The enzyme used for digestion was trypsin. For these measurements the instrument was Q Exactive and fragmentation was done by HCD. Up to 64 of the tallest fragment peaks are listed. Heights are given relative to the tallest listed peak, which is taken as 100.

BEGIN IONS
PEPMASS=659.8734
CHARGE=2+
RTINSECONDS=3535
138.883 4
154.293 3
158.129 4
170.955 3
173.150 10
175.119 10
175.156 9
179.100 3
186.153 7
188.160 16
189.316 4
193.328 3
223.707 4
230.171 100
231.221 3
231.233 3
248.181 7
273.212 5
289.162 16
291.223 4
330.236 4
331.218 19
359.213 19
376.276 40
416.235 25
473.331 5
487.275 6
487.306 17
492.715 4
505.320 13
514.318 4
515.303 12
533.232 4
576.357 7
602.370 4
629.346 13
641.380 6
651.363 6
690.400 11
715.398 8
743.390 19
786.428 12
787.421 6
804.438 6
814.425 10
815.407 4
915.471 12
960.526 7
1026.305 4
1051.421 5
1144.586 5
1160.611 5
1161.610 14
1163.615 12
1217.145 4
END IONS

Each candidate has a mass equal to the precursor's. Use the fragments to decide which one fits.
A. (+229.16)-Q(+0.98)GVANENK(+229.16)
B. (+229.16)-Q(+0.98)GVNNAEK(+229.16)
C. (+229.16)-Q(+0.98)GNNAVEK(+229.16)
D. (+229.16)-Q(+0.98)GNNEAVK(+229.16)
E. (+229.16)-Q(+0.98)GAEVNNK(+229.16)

B ((+229.16)-Q(+0.98)GVNNAEK(+229.16)).

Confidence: 99%
Matched peaks: 230.171: tag ion; 331.218: a1; 359.213: b1; 376.276: y1; 416.235: b2; 487.306: a3; 505.320: y2; 515.303: b3; 576.357: y3; 629.346: b4; 651.363: precursor-NH3++; 690.400: y4; 715.398: a5; 743.390: b5; 786.428: y5-H2O; 787.421: y5-NH3; 804.438: y5; 814.425: b6; 960.526: y7